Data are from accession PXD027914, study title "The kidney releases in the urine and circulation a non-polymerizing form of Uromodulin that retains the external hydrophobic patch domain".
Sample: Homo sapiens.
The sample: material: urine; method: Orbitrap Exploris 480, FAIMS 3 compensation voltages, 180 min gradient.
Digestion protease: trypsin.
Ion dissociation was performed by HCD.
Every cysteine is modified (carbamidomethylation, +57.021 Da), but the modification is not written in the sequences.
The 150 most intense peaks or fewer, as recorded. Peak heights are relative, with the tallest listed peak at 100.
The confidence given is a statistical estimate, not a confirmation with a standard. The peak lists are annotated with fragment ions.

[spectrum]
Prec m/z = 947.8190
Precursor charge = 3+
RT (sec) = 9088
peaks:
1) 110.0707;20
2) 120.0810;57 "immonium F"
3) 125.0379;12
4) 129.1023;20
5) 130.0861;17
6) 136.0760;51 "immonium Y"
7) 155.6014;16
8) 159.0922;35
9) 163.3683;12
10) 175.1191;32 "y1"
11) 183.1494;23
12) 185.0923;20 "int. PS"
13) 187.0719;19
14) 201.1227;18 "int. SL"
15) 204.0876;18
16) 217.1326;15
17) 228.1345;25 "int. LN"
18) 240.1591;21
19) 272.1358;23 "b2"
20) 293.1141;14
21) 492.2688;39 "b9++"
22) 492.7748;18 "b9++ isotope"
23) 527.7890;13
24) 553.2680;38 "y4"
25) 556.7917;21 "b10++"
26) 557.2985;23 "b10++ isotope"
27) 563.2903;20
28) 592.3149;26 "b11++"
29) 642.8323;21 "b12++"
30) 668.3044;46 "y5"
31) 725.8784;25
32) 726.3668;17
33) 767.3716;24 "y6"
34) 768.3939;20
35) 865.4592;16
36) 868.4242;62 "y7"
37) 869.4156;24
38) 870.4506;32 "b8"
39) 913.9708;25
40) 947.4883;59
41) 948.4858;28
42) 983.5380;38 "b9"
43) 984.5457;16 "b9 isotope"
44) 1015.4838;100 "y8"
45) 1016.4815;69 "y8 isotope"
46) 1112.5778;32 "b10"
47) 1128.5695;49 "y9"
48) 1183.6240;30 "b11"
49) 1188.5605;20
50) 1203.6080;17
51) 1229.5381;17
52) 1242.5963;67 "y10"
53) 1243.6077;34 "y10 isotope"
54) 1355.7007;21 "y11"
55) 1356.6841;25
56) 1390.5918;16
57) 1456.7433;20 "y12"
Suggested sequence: DRPSLGPFLEATTTLNLFTVDQSYR, 99%
Molecular formula: C127H197N33O41 | Calculated mass: 2840.4345 Da | Precursor error: +0.2 ppm | Bonds covered: 16 of 24 | Protein's organism: Homo sapiens | Observed mass: 2840.435 Da | Order not shown by the fragments: D1-R2, P3-F8, Q22-Y24